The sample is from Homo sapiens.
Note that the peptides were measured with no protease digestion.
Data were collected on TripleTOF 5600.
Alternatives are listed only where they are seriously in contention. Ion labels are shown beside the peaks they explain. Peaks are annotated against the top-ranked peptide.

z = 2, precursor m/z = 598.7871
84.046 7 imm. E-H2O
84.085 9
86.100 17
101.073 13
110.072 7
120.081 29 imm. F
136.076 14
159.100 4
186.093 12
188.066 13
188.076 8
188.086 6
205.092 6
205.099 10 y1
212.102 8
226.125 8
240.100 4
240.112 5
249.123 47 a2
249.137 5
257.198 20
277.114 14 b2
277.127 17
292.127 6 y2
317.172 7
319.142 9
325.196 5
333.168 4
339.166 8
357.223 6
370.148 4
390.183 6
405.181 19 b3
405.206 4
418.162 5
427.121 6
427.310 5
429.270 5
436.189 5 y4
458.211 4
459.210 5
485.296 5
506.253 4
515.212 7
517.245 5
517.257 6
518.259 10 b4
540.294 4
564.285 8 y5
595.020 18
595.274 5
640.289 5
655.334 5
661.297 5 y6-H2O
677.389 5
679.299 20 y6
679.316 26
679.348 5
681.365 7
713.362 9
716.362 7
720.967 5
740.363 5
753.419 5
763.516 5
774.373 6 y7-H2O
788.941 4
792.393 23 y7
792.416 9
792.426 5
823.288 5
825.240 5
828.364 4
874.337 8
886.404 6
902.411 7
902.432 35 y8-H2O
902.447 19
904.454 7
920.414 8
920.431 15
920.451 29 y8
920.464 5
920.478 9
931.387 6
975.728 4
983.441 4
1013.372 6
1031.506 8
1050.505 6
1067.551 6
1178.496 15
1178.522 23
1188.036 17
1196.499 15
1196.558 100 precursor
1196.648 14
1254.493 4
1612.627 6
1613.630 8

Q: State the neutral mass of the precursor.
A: 1195.560 Da, which is the difference m/z − 1.00728 multiplied by 2.

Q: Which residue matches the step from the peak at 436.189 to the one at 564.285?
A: Gap of 128.096 observed, consistent with residue mass 128.095 for lysine (K).

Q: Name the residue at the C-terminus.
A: W, tryptophan.

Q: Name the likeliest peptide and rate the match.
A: FEQIDKSGSW
ID confidence: 99%

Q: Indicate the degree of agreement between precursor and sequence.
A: Theoretical m/z 598.7828; mass error +7.3 ppm.